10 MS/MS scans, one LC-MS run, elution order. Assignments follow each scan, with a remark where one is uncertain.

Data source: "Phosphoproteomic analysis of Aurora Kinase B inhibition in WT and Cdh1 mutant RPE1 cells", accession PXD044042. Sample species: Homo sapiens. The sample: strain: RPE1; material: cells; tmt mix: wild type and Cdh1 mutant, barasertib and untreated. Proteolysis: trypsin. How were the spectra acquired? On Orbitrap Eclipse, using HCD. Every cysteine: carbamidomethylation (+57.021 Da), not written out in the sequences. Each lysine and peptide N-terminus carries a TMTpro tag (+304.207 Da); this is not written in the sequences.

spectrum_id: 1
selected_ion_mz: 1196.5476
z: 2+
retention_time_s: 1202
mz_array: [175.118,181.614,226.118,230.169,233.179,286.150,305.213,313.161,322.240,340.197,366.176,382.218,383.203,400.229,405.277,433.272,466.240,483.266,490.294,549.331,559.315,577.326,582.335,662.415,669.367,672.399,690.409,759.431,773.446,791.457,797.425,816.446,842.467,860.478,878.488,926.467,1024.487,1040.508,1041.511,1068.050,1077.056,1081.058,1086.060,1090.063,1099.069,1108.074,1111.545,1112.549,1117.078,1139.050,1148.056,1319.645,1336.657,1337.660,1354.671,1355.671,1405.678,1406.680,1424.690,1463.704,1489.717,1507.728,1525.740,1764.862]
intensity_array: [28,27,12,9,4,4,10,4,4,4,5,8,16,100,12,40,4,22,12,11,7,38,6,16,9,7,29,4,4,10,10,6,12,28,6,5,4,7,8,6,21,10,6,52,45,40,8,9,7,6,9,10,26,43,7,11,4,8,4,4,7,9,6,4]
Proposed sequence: QGSITS[Phospho]PQANEQSVT[Phospho]PQR - 98%
Interpreted peaks: 400.229 is y3, 433.272 is b1, 577.326 is b3, 690.409 is b4, 175.118 is y1, 860.478 is b6-H3PO4, 1336.657 is y12-H3PO4, 483.266 is y4-H3PO4, 662.415 is a4, 383.203 is y3-NH3, 226.118 is int(PQ), 405.277 is a1, 490.294 is b2, 549.331 is a3, 797.425 is y7-H3PO4, 305.213 is intact tag, 791.457 is b5, 669.367 is y6-H3PO4, 1112.549 is y10-H3PO4 isotope, 1111.545 is y10-H3PO4, 382.218 is y3-H2O, 1041.511 is y9-H3PO4 isotope, 1040.508 is y9-H3PO4, 672.399 is b4-H2O, 559.315 is b3-H2O, 582.335 is y5-H3PO4, 926.467 is y8-H3PO4, 773.446 is b5-H2O, 286.150 is y2-NH3

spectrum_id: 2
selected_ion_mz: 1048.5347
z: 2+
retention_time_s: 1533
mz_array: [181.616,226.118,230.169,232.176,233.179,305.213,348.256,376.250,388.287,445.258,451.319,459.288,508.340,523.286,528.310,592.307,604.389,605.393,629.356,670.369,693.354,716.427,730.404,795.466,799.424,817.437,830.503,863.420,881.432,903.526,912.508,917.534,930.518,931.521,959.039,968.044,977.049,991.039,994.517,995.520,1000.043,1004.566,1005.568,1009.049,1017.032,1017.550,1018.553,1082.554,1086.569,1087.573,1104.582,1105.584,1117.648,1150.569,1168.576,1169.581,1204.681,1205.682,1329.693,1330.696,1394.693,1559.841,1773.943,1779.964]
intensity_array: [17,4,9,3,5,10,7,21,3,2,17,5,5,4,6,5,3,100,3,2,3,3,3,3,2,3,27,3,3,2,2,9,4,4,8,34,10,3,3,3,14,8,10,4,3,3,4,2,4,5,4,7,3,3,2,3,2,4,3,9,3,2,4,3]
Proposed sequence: AM[Oxidation]S[Phospho]TTSISSPQPGK - 85% or AM[Oxidation]ST[Phospho]TSISSPQPGK - 10%
The site of the modification is ambiguous.
Interpreted peaks (first sequence): 605.393 is y3, 830.503 is y5, 376.250 is b1, 451.319 is y1, 305.213 is intact tag, 1005.568 is y7 isotope, 917.534 is y6, 1004.566 is y7, 348.256 is a1, 459.288 is b2-CH4SO, 592.307 is b3-H3PO4, 508.340 is y2, 226.118 is int(PQ), 523.286 is b2, 995.520 is b7-H3PO4 isotope, 1169.581 is b9-H3PO4 isotope, 716.427 is y4-NH3, 881.432 is b6-H3PO4, 1117.648 is y8, 693.354 is b4-H3PO4, 994.517 is b7-H3PO4, 1168.576 is b9-H3PO4, 1204.681 is y9

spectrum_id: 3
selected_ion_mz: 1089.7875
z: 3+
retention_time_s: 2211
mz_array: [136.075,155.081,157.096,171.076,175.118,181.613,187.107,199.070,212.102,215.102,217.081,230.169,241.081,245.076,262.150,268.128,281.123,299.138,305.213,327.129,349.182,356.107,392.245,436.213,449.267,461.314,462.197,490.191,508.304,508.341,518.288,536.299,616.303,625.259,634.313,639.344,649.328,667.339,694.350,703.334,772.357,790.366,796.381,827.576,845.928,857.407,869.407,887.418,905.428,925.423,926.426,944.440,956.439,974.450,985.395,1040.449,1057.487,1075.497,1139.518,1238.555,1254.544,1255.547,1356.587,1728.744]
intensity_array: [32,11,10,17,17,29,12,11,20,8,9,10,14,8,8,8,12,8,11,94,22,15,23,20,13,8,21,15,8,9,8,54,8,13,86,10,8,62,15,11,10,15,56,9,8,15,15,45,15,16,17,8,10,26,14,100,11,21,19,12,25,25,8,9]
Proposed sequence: SGSMEEDVDTSPGGDYYTSPSS[Phospho]PTSSSR - 95%
Interpreted peaks: 1040.449 is b7, 327.129 is int(PGGD), 634.313 is y6, 667.339 is b4, 796.381 is b5, 536.299 is b3, 887.418 is y9-H3PO4, 136.075 is Imm-Y, 974.450 is y10-H3PO4, 1254.544 is b9, 1255.547 is b9 isotope, 392.245 is b1, 349.182 is y3, 1075.497 is y11-H3PO4, 212.102 is int(PGG), 436.213 is y4, 1139.518 is b8, 175.118 is y1, 926.426 is b6 isotope, 925.423 is b6, 490.191 is int(PGGDY), 790.366 is y8-H3PO4, 985.395 is y9, 449.267 is b2, 187.107 is int(DV-CO), 1238.555 is y12-H3PO4, 155.081 is int(PG), 199.070 is int(DT-H2O), 305.213 is intact tag, 703.334 is y7-H3PO4, 639.344 is a4, 217.081 is int(DT), 616.303 is y6-H2O, 518.288 is b3-H2O, 649.328 is b4-H2O, 245.076 is int(ED), 262.150 is y2, 215.102 is int(DV), 508.304 is a3

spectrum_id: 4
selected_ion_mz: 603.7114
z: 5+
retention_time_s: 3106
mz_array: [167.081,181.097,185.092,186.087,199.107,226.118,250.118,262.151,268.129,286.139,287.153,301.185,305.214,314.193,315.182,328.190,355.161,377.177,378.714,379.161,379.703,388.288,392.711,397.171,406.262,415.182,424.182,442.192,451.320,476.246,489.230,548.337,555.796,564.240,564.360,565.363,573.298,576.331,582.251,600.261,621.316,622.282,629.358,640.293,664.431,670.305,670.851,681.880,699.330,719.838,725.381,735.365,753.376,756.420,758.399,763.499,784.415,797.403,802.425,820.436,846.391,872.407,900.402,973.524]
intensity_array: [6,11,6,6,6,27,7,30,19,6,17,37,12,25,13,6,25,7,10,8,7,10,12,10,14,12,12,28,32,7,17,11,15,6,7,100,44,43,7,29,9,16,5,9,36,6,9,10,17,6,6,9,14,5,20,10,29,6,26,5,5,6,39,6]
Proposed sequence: TTS[Phospho]PEPQESPTLPSTEGQVVNK - 80% or TT[Phospho]SPEPQESPTLPSTEGQVVNK - 10%
The site of the modification is ambiguous.
Interpreted peaks (first sequence): 565.363 is y2, 576.331 is b3-H3PO4, 900.402 is b5, 664.431 is y3, 451.320 is y1, 600.261 is int(PSTEGQ), 442.192 is int(PQES), 802.425 is b5-H3PO4, 355.161 is int(EPQ), 268.129 is int(SPT-H2O), 406.262 is b1, 415.182 is int(ESPT), 305.214 is intact tag, 548.337 is y2-NH3, 763.499 is y4, 681.880 is y10^2+, 640.293 is int(PQESPT), 872.407 is a5, 286.139 is int(SPT)

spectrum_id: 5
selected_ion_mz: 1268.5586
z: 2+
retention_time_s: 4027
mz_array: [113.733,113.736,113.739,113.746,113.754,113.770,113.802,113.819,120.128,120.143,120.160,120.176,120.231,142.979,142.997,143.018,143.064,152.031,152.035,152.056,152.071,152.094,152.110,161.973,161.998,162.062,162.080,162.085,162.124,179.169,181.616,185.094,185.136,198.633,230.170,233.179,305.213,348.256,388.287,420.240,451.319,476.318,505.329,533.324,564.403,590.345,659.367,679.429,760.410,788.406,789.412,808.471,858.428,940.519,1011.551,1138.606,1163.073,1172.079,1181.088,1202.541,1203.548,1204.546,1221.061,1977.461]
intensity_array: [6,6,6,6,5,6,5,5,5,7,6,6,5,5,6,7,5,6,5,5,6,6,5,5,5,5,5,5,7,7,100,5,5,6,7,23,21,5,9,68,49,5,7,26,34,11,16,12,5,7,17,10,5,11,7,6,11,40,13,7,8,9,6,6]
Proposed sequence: DIGS[Phospho]ES[Phospho]TEDQAMEDIK - 65% or DIGS[Phospho]EST[Phospho]EDQAMEDIK - 30% or DIGSES[Phospho]T[Phospho]EDQAMEDIK - 5%
The site of the modification is ambiguous.
Interpreted peaks (first sequence): 420.240 is b1, 451.319 is y1, 564.403 is y2, 533.324 is b2, 305.213 is intact tag, 659.367 is b4-H3PO4, 679.429 is y3, 590.345 is b3, 808.471 is y4, 505.329 is a2, 788.406 is b5-H3PO4, 1138.606 is y7

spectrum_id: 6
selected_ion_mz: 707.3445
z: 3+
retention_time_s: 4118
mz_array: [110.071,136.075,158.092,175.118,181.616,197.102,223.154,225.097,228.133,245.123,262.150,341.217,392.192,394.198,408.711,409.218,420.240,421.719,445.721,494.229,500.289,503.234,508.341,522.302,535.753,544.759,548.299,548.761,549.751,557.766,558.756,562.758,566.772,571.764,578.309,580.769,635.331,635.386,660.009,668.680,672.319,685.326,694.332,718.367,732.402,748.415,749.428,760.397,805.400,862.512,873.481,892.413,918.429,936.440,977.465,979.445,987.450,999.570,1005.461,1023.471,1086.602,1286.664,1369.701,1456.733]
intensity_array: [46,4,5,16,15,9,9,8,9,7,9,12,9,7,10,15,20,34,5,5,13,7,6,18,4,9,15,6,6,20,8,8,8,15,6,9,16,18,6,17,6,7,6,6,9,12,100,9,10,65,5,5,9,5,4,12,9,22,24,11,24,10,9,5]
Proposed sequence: DQSTS[Phospho]MSHINLLFSR - 75% or DQST[Phospho]SMSHINLLFSR - 20%
The site of the modification is ambiguous.
Interpreted peaks (first sequence): 749.428 is y6, 862.512 is y7, 110.071 is Imm-H, 1086.602 is y9, 999.570 is y8, 420.240 is b1, 522.302 is y4, 635.386 is y5, 175.118 is y1, 635.331 is b3, 548.299 is b2, 409.218 is y3, 500.289 is y8^2+, 341.217 is int(INL), 1023.471 is b7-H3PO4, 805.400 is b5-H3PO4, 1286.664 is y11-H3PO4, 228.133 is int(IN), 732.402 is y6-NH3, 262.150 is y2, 580.769 is b8-H3PO4^2+, 392.192 is y3-NH3, 197.102 is int(SH-CO), 225.097 is int(SH), 245.123 is y2-NH3, 694.332 is b10-H3PO4^2+, 718.367 is b4-H2O, 936.440 is b6-H3PO4, 158.092 is y1-NH3

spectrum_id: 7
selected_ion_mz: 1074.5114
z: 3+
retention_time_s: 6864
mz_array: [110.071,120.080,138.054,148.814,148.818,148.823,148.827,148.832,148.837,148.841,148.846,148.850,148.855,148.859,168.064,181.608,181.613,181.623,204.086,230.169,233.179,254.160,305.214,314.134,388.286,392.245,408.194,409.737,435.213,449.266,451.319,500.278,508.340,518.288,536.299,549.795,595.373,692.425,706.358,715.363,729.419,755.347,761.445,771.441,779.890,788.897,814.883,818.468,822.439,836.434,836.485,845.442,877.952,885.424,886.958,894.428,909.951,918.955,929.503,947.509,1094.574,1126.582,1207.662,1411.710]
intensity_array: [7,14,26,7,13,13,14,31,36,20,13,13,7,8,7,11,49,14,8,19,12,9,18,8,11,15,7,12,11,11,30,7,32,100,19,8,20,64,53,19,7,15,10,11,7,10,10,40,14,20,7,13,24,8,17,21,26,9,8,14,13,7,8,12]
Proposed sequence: SGS[Phospho]PRPTEPTDFLM[Oxidation]LFEGS[Phospho]PSGK - 98%
Interpreted peaks: 518.288 is b3-H3PO4, 692.425 is y4, 706.358 is b11-H3PO4^2+, 818.468 is y6-H3PO4, 508.340 is y2, 451.319 is y1, 909.951 is b14-H3PO4^2+, 595.373 is y3, 836.434 is b13-H3PO4^2+, 305.214 is intact tag, 392.245 is b1, 755.347 is b11^2+, 120.080 is Imm-F, 947.509 is y7-H3PO4, 1094.574 is y8-H3PO4, 409.737 is y6-H3PO4^2+, 1411.710 is b11-H3PO4, 435.213 is b5^2+, 771.441 is b5-H3PO4, 449.266 is b2, 761.445 is y5-H3PO4, 254.160 is int(PR), 314.134 is int(PTD), 1207.662 is y9-H3PO4, 885.424 is b13^2+, 549.795 is b8-H3PO4^2+, 779.890 is b12-H3PO4^2+, 408.194 is int(FLM[Oxidation])

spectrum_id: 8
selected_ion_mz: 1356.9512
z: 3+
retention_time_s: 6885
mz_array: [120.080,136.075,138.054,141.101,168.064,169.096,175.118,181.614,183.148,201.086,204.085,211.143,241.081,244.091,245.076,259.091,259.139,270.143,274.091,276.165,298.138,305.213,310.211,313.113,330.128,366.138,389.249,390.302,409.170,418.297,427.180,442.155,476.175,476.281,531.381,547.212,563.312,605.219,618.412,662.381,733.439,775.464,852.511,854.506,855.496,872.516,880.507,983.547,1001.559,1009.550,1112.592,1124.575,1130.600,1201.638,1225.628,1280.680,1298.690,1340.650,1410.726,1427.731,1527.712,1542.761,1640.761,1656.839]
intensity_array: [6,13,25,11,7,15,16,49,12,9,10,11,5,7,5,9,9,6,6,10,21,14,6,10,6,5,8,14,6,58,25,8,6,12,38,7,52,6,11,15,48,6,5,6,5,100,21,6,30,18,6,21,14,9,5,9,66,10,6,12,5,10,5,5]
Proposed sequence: LISDFEDTDGEGGAYT[Phospho]DNELDEPAEEPLVSSITR - 85% or LISDFEDTDGEGGAY[Phospho]TDNELDEPAEEPLVSSITR - 15%
The site of the modification is ambiguous.
Interpreted peaks (first sequence): 872.516 is y8, 1298.690 is y12, 418.297 is b1, 563.312 is y5, 733.439 is b4, 531.381 is b2, 1001.559 is y9, 427.180 is int(EPAE), 880.507 is b5, 298.138 is int(EPA), 1124.575 is b7, 1009.550 is b6, 175.118 is y1, 662.381 is y6, 169.096 is int(PA), 1130.600 is y10, 390.302 is a1, 305.213 is intact tag, 136.075 is Imm-Y, 183.148 is int(PL-CO), 476.281 is y4, 1427.731 is y13, 141.101 is int(PA-CO), 211.143 is int(PL), 618.412 is b3, 276.165 is y2, 1340.650 is b9, 1542.761 is y14, 259.139 is y2-NH3, 201.086 is int(AE), 1201.638 is y11, 1280.680 is y12-H2O, 259.091 is int(EE), 389.249 is y3, 244.091 is int(NE), 983.547 is y9-H2O, 330.128 is int(AEE), 310.211 is int(PLV), 120.080 is Imm-F, 775.464 is y7, 854.506 is y8-H2O, 1112.592 is y10-H2O, 855.496 is y8-NH3, 245.076 is int(ED), 1225.628 is b8, 241.081 is int(EE-H2O), 1640.761 is b13, 852.511 is a5

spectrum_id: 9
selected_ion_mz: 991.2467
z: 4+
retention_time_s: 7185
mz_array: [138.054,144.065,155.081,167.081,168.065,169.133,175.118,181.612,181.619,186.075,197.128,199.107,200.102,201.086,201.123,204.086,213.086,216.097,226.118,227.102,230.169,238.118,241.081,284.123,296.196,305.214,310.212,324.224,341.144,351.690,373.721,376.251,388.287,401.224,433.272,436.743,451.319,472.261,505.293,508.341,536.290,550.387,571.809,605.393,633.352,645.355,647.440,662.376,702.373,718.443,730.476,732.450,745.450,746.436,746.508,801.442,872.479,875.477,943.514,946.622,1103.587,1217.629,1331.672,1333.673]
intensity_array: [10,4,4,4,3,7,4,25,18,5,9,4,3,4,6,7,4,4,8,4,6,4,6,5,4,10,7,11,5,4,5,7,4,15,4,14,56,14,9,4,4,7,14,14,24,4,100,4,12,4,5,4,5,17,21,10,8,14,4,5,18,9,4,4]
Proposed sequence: AEQIEDINNTGTESASEEGDDS[Phospho]LLITVVPVK - 25% or AEQIEDINNTGTESAS[Phospho]EEGDDSLLITVVPVK - 20% or AEQIEDINNTGTES[Phospho]ASEEGDDSLLITVVPVK - 20% or AEQIEDINNT[Phospho]GTESASEEGDDSLLITVVPVK - 10%
The site of the modification is ambiguous.
Interpreted peaks (first sequence): 647.440 is y3, 451.319 is y1, 633.352 is b3, 746.508 is y4, 1103.587 is b7, 746.436 is b4, 875.477 is b5, 324.224 is y3^2+, 305.214 is intact tag, 505.293 is b2, 1217.629 is b8, 197.128 is int(VP), 550.387 is y2, 169.133 is int(VP-CO), 376.251 is b1, 201.123 is int(TV), 946.622 is y6, 718.443 is a4, 1331.672 is b9, 296.196 is int(VVP), 216.097 is int(NT)

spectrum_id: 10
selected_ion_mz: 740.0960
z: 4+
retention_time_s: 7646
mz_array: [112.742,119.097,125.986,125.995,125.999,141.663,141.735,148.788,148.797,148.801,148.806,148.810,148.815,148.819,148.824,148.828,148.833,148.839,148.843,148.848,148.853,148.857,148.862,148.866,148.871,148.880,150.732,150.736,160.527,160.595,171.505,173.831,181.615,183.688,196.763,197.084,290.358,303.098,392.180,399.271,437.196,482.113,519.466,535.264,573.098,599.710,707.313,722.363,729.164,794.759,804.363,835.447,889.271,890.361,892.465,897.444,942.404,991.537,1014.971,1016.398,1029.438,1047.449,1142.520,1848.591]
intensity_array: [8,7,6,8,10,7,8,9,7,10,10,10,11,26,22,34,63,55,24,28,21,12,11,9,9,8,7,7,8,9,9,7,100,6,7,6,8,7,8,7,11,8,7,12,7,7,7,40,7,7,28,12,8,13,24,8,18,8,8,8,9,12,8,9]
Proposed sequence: SESGGLGVSMVEYVLSSS[Phospho]PGDSCLR - 85%
Interpreted peaks: 722.363 is b5, 804.363 is y7, 892.465 is b7, 535.264 is y4, 1047.449 is y10-H3PO4, 835.447 is b6, 437.196 is y8-H3PO4^2+, 991.537 is b8, 707.313 is y6